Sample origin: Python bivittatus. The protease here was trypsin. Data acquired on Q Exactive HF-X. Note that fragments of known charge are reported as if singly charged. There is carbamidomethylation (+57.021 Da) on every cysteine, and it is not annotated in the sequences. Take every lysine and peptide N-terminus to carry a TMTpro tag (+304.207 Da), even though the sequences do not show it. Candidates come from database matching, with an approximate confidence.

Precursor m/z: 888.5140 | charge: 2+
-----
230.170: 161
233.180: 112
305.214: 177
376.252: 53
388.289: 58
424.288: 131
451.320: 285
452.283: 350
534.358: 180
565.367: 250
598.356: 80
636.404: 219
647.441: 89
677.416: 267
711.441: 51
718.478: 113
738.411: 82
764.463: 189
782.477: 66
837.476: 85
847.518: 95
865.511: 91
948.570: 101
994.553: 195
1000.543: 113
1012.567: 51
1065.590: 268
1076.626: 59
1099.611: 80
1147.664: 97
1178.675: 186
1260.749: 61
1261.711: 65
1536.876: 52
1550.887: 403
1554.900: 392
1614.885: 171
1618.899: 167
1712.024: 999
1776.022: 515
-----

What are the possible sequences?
{"ASFQVYVPEK": "secure, 99%"}

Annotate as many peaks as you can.
parent (1776.022) | y1 (451.320) | y3 (677.416) | intact tag (305.214) | b6 (1000.543) | b5 (837.476) | b4 (738.411) | b7 (1099.611) | b1 (376.252)

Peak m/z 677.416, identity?
Ion y3 is the peak at m/z 677.416: the last 3 residues (PEK), charge 1+.

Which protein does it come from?
BTB/POZ domain-containing protein KCTD14 isoform X1 (KCTD14, A0A9F2RFI6), residues 217 to 226.

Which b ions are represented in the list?
b1, b4, b5, b6 and b7.